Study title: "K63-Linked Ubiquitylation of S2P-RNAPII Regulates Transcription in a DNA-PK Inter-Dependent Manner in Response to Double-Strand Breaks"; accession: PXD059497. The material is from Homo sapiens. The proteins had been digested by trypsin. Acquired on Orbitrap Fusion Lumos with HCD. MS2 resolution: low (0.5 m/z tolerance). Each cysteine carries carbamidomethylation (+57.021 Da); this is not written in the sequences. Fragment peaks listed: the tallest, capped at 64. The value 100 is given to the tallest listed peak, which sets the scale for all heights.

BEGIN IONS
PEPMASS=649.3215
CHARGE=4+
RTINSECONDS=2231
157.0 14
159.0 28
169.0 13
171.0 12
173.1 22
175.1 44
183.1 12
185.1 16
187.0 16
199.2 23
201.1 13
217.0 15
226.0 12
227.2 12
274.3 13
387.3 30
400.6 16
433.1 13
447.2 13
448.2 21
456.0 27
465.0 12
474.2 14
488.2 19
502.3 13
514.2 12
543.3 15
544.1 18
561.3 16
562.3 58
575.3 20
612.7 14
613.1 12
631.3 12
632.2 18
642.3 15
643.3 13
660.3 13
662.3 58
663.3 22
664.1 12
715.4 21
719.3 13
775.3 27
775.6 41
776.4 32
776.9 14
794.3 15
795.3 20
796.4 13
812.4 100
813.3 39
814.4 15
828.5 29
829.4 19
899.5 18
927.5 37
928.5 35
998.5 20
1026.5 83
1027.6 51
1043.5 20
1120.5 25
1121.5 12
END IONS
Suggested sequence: RPSDWWVVKSEESPVYSNSSVR
Confidence: secure
Competing matches: none
PTMs: none
Chemical formula: C115H172N32O37
Calculated monoisotopic mass: 2593.2561 Da
Intensity explained: 37%
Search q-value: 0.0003
Protein match: Centromere protein C (CENPC, Q03188)
Precursor neutral mass: 2593.257 Da
Stretches of unproven order: R1-W5, W6-V7, K9-E11, E12-V15, Y16-S17, S19-V21
Explained peaks:
y1	175.1
y4	448.2
y5	562.3
y7	812.4
y11²⁺	612.7
b5	642.3
b7	927.5
b8	1026.5
y6-H2O	631.3
a8	998.5
y7-H2O or b13²⁺	794.3
Imm-W	159.0
y7 iso1	813.3
b8 iso1	1027.6